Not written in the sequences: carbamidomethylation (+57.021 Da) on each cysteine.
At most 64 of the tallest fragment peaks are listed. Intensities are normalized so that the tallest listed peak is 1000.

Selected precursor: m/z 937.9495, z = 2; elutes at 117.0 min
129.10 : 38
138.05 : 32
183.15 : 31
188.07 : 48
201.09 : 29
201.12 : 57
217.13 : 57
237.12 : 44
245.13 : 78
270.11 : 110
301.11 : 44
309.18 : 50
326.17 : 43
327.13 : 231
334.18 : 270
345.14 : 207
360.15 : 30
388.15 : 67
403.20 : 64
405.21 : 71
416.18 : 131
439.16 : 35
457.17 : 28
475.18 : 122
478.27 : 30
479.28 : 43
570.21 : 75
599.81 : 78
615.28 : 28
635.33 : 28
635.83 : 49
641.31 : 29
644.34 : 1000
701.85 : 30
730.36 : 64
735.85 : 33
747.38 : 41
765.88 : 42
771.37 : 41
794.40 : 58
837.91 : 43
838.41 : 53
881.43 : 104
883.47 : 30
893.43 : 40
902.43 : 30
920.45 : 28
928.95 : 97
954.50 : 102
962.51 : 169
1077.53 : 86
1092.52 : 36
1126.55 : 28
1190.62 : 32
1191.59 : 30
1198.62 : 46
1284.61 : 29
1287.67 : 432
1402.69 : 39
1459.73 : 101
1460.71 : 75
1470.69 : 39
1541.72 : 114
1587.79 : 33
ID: (ac)-ASSGAGDPLDSKRGEAPFA
ID confidence: near certain
Not ruled out: none found
PTMs: acetylation on the N-terminus | Elemental formula: C79H123N23O30 | Theoretical neutral mass: 1873.8806 Da | Precursor error: +2.0 ppm | Matched intensity: 78% | Backbone bonds with an ion: 16 of 18 | Observed mass: 1873.884 Da
Matched peaks: 237.12 [y2] | 334.18 [y3] | 405.21 [y4] | 747.38 [y7] | 962.51 [y9] | 1077.53 [y10] | 1190.62 [y11] | 1287.67 [y12] | 644.34 [y12++] | 1402.69 [y13] | 701.85 [y13++] | 1459.73 [y14] | 730.36 [y14++] | 765.88 [y15++] | 1587.79 [y16] | 794.40 [y16++] | 837.91 [y17++] | 881.43 [y18++] | 201.09 [b2] | 345.14 [b4] | 416.18 [b5] | 1284.61 [b13] | 1470.69 [b15] | 735.85 [b15++] | 1541.72 [b16] | 771.37 [b16++] | 893.43 [b18++] | 635.33 [y12-H2O++] | 635.83 [y12-NH3++] | 270.11 [b3-H2O] | 327.13 [b4-H2O] | 570.21 [b7-H2O] | 928.95 [p-H2O++] | 217.13 [internal PF-CO] | 245.13 [internal PF] | 301.11 [internal GAGD] | 326.17 [internal DPL] | 838.41 [y17++ isotope]

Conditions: The biological material was derived from Homo sapiens. The spectra were recorded with HCD fragmentation.